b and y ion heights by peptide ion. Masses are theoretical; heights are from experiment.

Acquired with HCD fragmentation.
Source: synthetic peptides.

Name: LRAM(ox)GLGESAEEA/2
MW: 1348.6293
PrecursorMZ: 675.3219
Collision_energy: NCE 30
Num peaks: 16
219.098 31 y2
270.192 12 b2
348.140 12 y3
422.721 12 b8(2+)
466.237 32 b9(2+)
488.265 25 b4
501.755 22 b10(2+)
545.286 8 b5
566.277 29 b11(2+)
630.798 14 b12(2+)
658.370 48 b6
715.392 11 b7
844.435 63 b8
931.467 43 b9
1002.504 89 b10
1131.546 100 b11

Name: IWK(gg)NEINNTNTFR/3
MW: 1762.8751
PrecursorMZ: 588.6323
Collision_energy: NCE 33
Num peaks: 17
175.119 21 y1
300.171 25 b2
322.187 12 y2
423.235 21 y3
537.278 47 y4
542.309 11 b3
638.326 48 y5
656.351 4 b4
732.863 7 y11(2+)
752.369 50 y6
785.394 25 b5
825.903 7 y12(2+)
866.411 100 y7
898.478 7 b6
979.496 18 y8
1108.538 10 y9
1222.581 16 y10

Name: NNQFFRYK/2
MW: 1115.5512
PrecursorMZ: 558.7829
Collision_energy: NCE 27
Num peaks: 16
147.113 13 y1
229.093 43 b2
310.176 16 y2
357.152 35 b3
404.198 6 b6(2+)
444.740 14 y6(2+)
466.277 25 y3
501.761 64 y7(2+)
504.220 14 b4
613.346 55 y4
651.289 2 b5
760.414 100 y5
807.390 18 b6
888.473 65 y6
970.453 12 b7
1002.516 4 y7

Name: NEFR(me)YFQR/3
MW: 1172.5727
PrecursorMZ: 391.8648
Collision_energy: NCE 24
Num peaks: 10
175.119 6 y1
225.627 4 y3(2+)
244.093 3 b2
303.178 37 y2
307.158 2 y4(2+)
392.217 46 y5(2+)
450.246 16 y3
465.751 100 y6(2+)
530.272 39 y7(2+)
613.309 7 y4

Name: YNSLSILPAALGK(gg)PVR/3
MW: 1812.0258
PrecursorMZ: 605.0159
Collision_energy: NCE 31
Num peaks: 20
175.119 9 y1
278.114 37 b2
335.703 6 y5(2+)
365.146 14 b3
371.240 26 y3
392.245 9 y6(2+)
427.764 3 y7(2+)
511.809 95 y9(2+)
568.351 27 y10(2+)
613.378 10 y4
668.409 4 y12(2+)
670.399 80 y5
678.346 3 b6
724.951 3 y13(2+)
783.484 32 y6
791.430 5 b7
854.521 28 y7
925.558 17 y8
1022.611 100 y9
1135.695 11 y10

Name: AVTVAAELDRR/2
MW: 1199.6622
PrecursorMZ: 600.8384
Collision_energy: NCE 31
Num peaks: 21
171.113 23 b2
175.119 53 y1
272.160 26 b3
331.220 100 y2
371.229 10 b4
380.209 3 y6(2+)
415.728 3 y7(2+)
442.266 11 b5
465.262 9 y8(2+)
513.303 8 b6
515.786 37 y9(2+)
559.331 10 y4
565.320 6 y10(2+)
642.346 7 b7
688.374 3 y5
755.430 4 b8
759.411 14 y6
830.448 13 y7
870.457 16 b9
1026.558 13 b10
1030.564 7 y9

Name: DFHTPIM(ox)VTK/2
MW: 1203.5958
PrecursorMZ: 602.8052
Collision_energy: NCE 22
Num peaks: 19
147.113 6 y1
248.160 8 y2
263.103 2 b2
347.229 3 y3
400.162 42 b3
429.694 2 b7(2+)
471.758 100 y8(2+)
479.229 1 b8(2+)
494.264 2 y4
501.209 39 b4
529.752 5 b9(2+)
545.292 39 y9(2+)
704.401 51 y6
711.346 2 b6
805.449 38 y7
858.381 2 b7
942.508 4 y8
957.450 5 b8
1058.498 4 b9

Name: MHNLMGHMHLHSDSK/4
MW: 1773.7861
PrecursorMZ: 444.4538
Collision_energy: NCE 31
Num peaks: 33
147.113 22 y1
234.145 100 y2
269.107 87 b2
287.135 14 y5(2+)
343.677 8 y6(2+)
349.172 9 y3
364.507 6 y9(3+)
383.150 33 b3
383.514 4 y10(3+)
411.181 10 b7(2+)
412.206 15 y7(2+)
436.204 37 y4
464.889 8 y12(3+)
476.215 2 b12(3+)
477.727 17 y8(2+)
496.234 24 b4
514.557 18 b13(3+)
545.231 14 b9(2+)
546.256 12 y9(2+)
548.589 30 y14(3+)
573.263 27 y5
574.767 29 y10(2+)
601.773 5 b10(2+)
627.274 3 b5
640.287 28 y11(2+)
684.296 12 b6
686.347 16 y6
696.829 10 y12(2+)
753.851 5 y13(2+)
821.355 12 b7
823.406 16 y7
952.395 5 b8
954.446 9 y8

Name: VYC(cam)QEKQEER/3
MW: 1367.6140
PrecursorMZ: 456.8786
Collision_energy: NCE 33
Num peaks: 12
175.119 31 y1
263.139 8 b2
304.162 25 y2
345.182 6 y5(2+)
433.204 15 y3
473.733 4 y7(2+)
553.748 100 y8(2+)
561.263 29 y4
635.280 80 y9(2+)
689.358 21 y5
818.400 30 y6
946.459 21 y7

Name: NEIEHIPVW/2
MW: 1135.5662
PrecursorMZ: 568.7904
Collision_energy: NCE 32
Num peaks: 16
205.097 80 y1
244.093 28 b2
304.166 14 y2
357.177 10 b3
368.685 4 b6(2+)
401.218 21 y3
417.211 3 b7(2+)
486.219 9 b4
514.302 2 y4
623.278 68 b5
651.361 2 y5
736.362 100 b6
780.404 3 y6
833.415 14 b7
893.488 5 y7
932.484 27 b8

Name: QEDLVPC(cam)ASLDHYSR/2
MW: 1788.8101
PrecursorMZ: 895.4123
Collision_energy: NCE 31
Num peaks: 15
175.119 3 y1
258.108 4 b2
373.135 11 b3
486.219 17 b4
562.273 11 y4
585.288 6 b5
603.272 13 y10(2+)
652.806 2 y11(2+)
677.300 2 y5
877.416 6 y7
948.453 3 y8
1108.484 3 y9
1205.537 100 y10
1304.605 6 y11
1532.716 2 y13

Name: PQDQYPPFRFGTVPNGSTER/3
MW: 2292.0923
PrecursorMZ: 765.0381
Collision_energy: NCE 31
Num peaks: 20
175.119 18 y1
226.119 24 b2
341.146 18 b3
380.683 8 y7(2+)
469.204 10 b4
632.267 10 b5
638.809 3 b10(2+)
660.836 3 y12(2+)
717.844 4 b12(2+)
734.371 4 y13(2+)
760.358 20 y7
782.897 13 y14(2+)
831.423 100 y15(2+)
912.955 23 y16(2+)
944.952 3 b17(2+)
976.984 18 y17(2+)
1017.496 5 y10
1034.498 56 y18(2+)
1098.527 16 y19(2+)
1164.564 4 y11

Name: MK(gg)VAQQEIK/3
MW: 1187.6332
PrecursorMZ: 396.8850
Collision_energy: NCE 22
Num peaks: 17
147.113 34 y1
237.131 17 b3(2+)
260.197 42 y2
272.649 26 b4(2+)
336.679 25 b5(2+)
358.701 15 y6(2+)
374.186 51 b2
389.239 29 y3
408.235 13 y7(2+)
473.254 45 b3
517.298 100 y4
529.304 48 y8(2+)
544.291 41 b4
645.357 51 y5
672.350 22 b5
716.394 50 y6
815.462 10 y7

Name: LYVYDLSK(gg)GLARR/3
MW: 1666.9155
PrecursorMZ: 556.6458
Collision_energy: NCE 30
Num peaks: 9
175.119 5 y1
277.155 19 b2
376.223 2 b3
451.270 2 y7(2+)
507.812 14 y8(2+)
565.325 11 y9(2+)
646.857 55 y10(2+)
696.391 100 y11(2+)
777.923 30 y12(2+)